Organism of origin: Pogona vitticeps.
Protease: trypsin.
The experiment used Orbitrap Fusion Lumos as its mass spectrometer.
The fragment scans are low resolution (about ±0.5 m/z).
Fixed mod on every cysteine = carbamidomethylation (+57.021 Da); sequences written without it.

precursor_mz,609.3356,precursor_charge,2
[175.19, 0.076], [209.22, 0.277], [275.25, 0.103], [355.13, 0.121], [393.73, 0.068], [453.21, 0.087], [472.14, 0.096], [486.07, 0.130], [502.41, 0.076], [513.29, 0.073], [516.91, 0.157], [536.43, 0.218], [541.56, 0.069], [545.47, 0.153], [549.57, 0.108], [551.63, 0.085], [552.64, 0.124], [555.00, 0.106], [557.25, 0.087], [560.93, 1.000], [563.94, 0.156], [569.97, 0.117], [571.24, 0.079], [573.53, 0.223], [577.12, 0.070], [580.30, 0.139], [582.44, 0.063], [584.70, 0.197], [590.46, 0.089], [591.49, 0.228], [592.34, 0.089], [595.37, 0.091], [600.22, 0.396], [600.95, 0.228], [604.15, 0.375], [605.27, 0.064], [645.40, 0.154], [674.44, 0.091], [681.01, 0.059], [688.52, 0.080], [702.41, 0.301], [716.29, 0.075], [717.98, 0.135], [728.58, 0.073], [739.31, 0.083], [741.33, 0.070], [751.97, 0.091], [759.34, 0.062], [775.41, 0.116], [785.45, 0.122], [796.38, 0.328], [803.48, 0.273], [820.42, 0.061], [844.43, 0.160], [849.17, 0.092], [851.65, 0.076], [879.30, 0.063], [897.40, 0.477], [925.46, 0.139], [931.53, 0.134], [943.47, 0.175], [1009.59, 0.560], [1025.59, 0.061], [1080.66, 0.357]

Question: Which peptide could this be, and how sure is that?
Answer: HAGTYDAKVKK
Reliability: firm, 99%

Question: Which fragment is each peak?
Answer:
m/z 275.25: y2
m/z 502.41: y4
m/z 573.53: y5
m/z 688.52: y6
m/z 851.65: y7
m/z 1009.59: y9
m/z 1080.66: y10
m/z 209.22: b2
m/z 645.40: b6
m/z 716.29: b7
m/z 844.43: b8
m/z 943.47: b9
m/z 536.43: b10++
m/z 513.29: b5-NH3
m/z 925.46: b9-H2O
m/z 600.22: parent-H2O++